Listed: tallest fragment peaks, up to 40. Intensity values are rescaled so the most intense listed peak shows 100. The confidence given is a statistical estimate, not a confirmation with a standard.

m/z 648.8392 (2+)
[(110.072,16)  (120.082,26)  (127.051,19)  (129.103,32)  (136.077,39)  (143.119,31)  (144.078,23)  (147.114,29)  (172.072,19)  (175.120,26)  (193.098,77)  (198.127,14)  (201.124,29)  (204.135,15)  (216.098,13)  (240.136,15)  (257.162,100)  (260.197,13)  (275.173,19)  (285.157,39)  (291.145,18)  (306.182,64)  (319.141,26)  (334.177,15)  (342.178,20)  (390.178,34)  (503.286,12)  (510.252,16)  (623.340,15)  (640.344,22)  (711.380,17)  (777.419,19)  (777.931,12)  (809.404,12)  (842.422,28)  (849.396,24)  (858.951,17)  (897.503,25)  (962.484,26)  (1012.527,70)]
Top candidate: [+57.0215]-NIGIMAHIDAGK
Confidence: 0.85
Also possible: other 0.15
Modified residues: carbamidomethylation on the N-terminus | Precursor error: -1.4 ppm | Protein match: Ribosome-releasing factor 2, mitochondrial (GFM2, Q969S9) | Location: 72-83 | Observed mass: 1295.664 Da | Residues the ladder does not order: I8-D9
Fragment ions: 147.114 y1; 204.135 y2; 275.173 y3; 503.286 y5; 640.344 y6; 711.380 y7; 842.422 y8; 1012.527 y10; 172.072 b1; 285.157 b2; 342.178 b3; 129.103 y1-H2O; 144.078 a1; 257.162 a2; 110.072 immonium H

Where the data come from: Enzyme used for proteolysis: trypsin. The peptide ions were fragmented by HCD; the mass spectrometer was Q Exactive HF.